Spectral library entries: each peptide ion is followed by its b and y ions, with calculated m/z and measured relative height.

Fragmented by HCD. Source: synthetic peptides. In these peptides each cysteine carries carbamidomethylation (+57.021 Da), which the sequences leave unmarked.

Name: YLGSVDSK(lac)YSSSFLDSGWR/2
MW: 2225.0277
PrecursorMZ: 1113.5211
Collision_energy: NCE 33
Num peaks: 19
175.119 50 y1
277.155 38 b2
334.176 15 b3
418.220 14 y3
421.208 13 b4
505.252 90 y4
620.279 24 y5
733.363 21 y6
880.431 23 y7
903.421 13 y15++
967.463 28 y8
1054.495 35 y9
1141.527 100 y10
1304.591 86 y11
1504.707 24 y12
1591.739 38 y13
1706.766 45 y14
1805.834 11 y15
1949.888 11 y17

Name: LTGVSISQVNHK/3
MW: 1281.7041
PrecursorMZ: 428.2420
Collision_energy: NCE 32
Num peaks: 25
147.113 13 y1
199.611 1 y3++
215.139 33 b2
249.145 3 y4++
272.160 4 b3
284.172 17 y2
356.690 14 y6++
371.229 2 b4
398.215 18 y3
413.233 12 y7++
456.749 44 y8++
458.261 2 b5
497.283 23 y4
506.283 10 y9++
534.793 42 y10++
568.807 1 b11++
571.345 1 b6
585.317 26 y11++
625.342 14 y5
658.377 1 b7
712.374 100 y6
825.458 22 y7
912.490 56 y8
1011.558 2 y9
1068.580 1 y10

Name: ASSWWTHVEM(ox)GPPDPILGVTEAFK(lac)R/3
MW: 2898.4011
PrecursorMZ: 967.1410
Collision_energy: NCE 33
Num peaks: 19
175.119 16 y1
375.235 6 y2
412.219 1 y6++
522.303 13 y3
593.341 21 y4
651.874 4 y11++
722.383 19 y5
806.441 16 y14++
823.431 49 y6
922.499 18 y7
979.521 100 y8
1084.485 1 b9
1092.605 62 y9
1205.689 8 y10
1302.742 54 y11
1417.769 6 y12
1514.821 12 y13
1611.874 2 y14
1668.896 1 y15